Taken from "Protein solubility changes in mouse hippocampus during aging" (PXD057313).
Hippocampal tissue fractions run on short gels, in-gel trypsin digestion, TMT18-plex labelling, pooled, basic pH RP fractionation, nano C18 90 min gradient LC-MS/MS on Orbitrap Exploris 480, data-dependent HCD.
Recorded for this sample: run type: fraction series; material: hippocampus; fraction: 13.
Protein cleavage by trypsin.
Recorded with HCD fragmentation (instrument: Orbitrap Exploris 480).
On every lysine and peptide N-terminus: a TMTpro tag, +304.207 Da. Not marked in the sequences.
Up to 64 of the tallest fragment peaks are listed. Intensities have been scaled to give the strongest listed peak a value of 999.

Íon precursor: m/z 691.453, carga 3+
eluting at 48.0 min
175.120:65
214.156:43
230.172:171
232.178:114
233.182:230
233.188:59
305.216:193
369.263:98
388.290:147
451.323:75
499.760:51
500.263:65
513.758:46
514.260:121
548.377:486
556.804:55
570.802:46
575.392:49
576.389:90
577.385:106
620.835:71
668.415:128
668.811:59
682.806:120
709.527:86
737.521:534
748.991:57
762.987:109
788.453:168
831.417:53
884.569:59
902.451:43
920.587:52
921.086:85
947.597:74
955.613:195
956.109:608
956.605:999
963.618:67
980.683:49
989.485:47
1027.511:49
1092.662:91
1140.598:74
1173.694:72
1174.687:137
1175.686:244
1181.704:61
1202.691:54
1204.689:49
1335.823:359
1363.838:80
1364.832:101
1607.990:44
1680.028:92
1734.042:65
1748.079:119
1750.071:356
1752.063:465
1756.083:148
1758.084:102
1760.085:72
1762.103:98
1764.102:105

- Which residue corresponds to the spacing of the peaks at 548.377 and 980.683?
  The observed gap, 432.306, agrees with the residue mass of lysine (K) with a TMTpro tag, 432.302.

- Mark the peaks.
  737.521 is b1, 548.377 is y2, 1335.823 is y6, 305.216 is intact tag, 788.453 is internal PEEK, 668.415 is y6++, 762.987 is b5++, 369.263 is b1++, 1092.662 is b4, 709.527 is a1, 451.323 is y1, 963.618 is b3, 980.683 is y3

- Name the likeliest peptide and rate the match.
  KPEEKPK (confidence 95%)

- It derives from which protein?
  Dual specificity calcium/calmodulin-dependent 3',5'-cyclic nucleotide phosphodiesterase 1A (Pde1a, Q61481), residues 111 to 117; the same sequence is also encoded elsewhere (other genes: 1).

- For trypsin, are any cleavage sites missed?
  No missed sites.

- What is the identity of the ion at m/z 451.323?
  The ion observed at m/z 451.323 is y1. It represents the last residue (K), charge 1+.